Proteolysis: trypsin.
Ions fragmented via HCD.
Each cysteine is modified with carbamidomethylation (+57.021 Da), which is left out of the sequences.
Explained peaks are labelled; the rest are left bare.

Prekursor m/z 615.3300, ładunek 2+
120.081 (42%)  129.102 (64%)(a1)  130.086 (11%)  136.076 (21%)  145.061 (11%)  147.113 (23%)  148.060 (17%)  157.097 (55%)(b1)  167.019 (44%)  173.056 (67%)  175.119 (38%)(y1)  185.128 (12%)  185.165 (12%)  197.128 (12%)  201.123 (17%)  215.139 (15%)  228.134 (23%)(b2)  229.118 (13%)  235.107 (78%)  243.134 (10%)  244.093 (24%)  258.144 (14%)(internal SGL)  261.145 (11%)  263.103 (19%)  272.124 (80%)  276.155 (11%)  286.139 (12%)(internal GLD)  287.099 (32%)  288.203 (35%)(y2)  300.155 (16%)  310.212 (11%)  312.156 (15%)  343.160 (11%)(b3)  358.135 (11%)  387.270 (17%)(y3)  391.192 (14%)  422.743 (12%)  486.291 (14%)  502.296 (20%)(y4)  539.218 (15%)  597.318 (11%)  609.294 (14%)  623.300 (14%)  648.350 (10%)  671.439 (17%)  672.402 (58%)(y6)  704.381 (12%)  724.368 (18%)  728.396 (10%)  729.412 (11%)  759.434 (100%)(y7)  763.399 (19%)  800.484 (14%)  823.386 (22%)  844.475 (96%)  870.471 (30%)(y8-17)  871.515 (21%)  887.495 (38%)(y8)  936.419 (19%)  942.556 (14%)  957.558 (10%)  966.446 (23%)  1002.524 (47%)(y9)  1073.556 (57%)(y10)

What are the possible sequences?
(+43.01)-LADQSGLDVIR
Estimated confidence: very strong, 99%